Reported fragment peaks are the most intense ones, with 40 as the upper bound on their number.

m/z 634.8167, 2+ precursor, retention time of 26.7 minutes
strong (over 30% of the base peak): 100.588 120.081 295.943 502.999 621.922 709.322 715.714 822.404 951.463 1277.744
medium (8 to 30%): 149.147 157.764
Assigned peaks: 709.322: y(6); 822.404: y(7); 951.463: y(8); 120.081: F immonium
Candidate sequences:
* FGLEIGEGQYR - 0.90
Elemental formula: C57H85N15O18 | Precursor error: -0.7 ppm | Backbone bonds with an ion: 3 of 10 | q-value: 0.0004 | Source protein: Histidinol-phosphatase (CPZ25_000530, A0A4P9C3L2) | Residues: 77-87 | Measured neutral mass: 1267.619 Da | Order taken from the database: F1-L3, G6-R11

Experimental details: The sample was obtained from Eubacterium maltosivorans. Cell pellets were sonicated, reduced (DTT), denatured (urea), alkylated (acrylamide), cleaned up by PAC on speedbeads, trypsin-digested overnight; peptides analysed by nanoLC-MS/MS on an Orbitrap Exploris 480. Sample conditions: material: cells; medium: basal medium with 2.5 g/L peptone and 2.5 g/L yeast extract; time: late exponential phase. The peptides result from digestion with trypsin. Tandem mass spectra were obtained on Orbitrap Exploris 480 by means of HCD fragmentation.